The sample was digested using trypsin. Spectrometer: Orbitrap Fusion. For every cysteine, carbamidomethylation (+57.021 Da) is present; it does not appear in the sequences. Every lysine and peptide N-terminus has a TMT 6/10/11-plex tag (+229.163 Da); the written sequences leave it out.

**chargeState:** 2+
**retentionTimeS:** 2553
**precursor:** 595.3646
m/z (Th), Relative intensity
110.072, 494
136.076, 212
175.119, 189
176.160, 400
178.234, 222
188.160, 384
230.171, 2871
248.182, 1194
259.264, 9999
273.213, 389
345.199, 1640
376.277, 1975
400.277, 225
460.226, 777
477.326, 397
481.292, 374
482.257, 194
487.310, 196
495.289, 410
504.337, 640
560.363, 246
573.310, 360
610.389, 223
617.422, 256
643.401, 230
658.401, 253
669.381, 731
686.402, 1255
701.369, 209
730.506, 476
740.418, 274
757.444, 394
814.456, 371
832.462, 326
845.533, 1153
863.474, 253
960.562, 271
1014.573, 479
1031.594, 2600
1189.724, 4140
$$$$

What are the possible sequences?
DDLAGLK
Confidence: 0.99

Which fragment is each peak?
whole tag at 230.171; b1 at 345.199; y1 at 376.277; b2 at 460.226; b3 at 573.310; y4 at 617.422; b5 at 701.369; y5 at 730.506; b6 at 814.456; y6 at 845.533; precursor at 1189.724

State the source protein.
L-Ala-D/L-Glu epimerase (ykfB, O34508), residues 225 to 231.